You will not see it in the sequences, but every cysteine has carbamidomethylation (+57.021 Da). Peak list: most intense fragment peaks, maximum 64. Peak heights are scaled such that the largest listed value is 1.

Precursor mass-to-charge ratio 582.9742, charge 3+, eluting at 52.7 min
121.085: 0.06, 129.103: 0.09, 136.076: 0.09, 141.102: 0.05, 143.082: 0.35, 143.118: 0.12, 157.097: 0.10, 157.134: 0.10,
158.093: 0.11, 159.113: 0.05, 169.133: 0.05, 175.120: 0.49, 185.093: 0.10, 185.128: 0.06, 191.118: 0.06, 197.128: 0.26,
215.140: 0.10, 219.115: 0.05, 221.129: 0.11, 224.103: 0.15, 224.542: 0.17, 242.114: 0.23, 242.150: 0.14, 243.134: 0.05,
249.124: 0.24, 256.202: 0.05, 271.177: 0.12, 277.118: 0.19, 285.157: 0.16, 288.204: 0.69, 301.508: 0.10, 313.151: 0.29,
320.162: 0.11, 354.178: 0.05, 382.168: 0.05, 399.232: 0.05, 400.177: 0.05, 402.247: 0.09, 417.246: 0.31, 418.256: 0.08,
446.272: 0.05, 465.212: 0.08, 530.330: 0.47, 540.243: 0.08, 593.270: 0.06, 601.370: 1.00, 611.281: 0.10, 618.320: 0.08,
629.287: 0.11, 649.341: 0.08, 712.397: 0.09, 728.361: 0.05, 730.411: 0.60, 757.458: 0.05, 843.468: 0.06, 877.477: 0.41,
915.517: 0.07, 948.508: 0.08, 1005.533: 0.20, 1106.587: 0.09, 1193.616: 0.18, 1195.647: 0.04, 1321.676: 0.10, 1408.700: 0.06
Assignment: AAVPSGASTGAFEALELR
Est. probability: 70%
Also possible: AAVPSGASTGAFEAIELR, 25%
Mass alone cannot separate the I and L versions.
Assignments, assuming the first:
* 143.08 = b(2)+
* 157.10 = int PS-CO
* 157.13 = int AL-CO
* 158.09 = y(1)-NH3+
* 169.13 = int VP-CO
* 175.12 = y(1)+
* 185.09 = int PS
* 185.13 = int AL
* 191.12 = int AF-CO
* 197.13 = int VP
* 215.14 = int LE-CO
* 219.12 = int AF
* 224.10 = int PSG-H2O
* 242.11 = int PSG
* 242.15 = b(3)+
* 243.13 = int LE
* 249.12 = int FE-CO
* 271.18 = y(2)-NH3+
* 277.12 = int FE
* 288.20 = y(2)+
* 313.15 = int PSGA
* 399.23 = y(3)-H2O+
* 417.25 = y(3)+
* 530.33 = y(4)+
* 601.37 = y(5)+
* 712.40 = y(6)-H2O+
* 730.41 = y(6)+
* 877.48 = y(7)+
* 948.51 = y(8)+
* 1005.53 = y(9)+
* 1106.59 = y(10)+
* 1193.62 = y(11)+
* 1321.68 = y(13)+
* 1408.70 = y(14)+

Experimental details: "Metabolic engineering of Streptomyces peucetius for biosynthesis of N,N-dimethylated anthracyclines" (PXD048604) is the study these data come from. The specimen is from Streptomyces peucetius subsp. caesius. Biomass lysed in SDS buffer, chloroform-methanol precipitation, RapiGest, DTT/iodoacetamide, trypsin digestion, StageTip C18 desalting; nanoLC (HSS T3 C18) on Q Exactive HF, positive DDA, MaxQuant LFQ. Proteins were digested with trypsin. MS/MS on Q Exactive HF, fragmentation by HCD.